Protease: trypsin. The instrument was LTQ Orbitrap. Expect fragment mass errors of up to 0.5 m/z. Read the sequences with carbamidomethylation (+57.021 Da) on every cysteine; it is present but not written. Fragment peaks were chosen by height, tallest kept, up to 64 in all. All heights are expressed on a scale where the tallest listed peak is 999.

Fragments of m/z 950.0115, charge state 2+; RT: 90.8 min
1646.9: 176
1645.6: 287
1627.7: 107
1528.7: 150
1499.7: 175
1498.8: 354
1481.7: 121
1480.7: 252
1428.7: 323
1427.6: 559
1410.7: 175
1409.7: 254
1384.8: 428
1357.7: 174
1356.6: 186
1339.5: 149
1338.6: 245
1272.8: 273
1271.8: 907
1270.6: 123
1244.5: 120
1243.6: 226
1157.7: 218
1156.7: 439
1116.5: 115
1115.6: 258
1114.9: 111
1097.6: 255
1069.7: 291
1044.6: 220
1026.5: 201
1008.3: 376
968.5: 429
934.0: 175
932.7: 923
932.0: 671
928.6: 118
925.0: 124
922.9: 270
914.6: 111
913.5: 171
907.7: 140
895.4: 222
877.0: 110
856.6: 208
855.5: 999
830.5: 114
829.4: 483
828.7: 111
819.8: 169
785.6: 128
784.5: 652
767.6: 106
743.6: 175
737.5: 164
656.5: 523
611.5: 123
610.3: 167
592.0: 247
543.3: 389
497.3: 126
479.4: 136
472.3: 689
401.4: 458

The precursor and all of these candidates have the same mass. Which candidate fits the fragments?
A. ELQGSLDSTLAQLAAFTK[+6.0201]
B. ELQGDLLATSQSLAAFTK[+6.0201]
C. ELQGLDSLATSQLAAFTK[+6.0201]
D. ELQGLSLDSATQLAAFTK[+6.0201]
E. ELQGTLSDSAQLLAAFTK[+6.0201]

A
A count of matched b and y ions gives 22 for A, 14 for B, 16 for C, 15 for D and 12 for E.

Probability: 99%
Annotation: y3 (401.4), y4 (472.3), b5-18 (497.3), y5 (543.3), b6-18 (610.3), y6 (656.5), y7 (784.5), y7 isotope (785.6), y16^2 (829.4), y8 (855.5), y8 isotope (856.6), b9-18 (913.5), b9-18 isotope (914.6), y9 (968.5), b10-18 (1026.5), b10 (1044.6), y10 (1069.7), b11-18 (1097.6), b11 (1115.6), b11 isotope (1116.5), y11 (1156.7), y11 isotope (1157.7), b12 (1243.6), b12 isotope (1244.5), y12 (1271.8), y12 isotope (1272.8), b13 (1356.6), b13 isotope (1357.7), y13 (1384.8), b14-18 (1409.7), b14 (1427.6), b14 isotope (1428.7), b15-18 (1480.7), b15 (1498.8), b15 isotope (1499.7)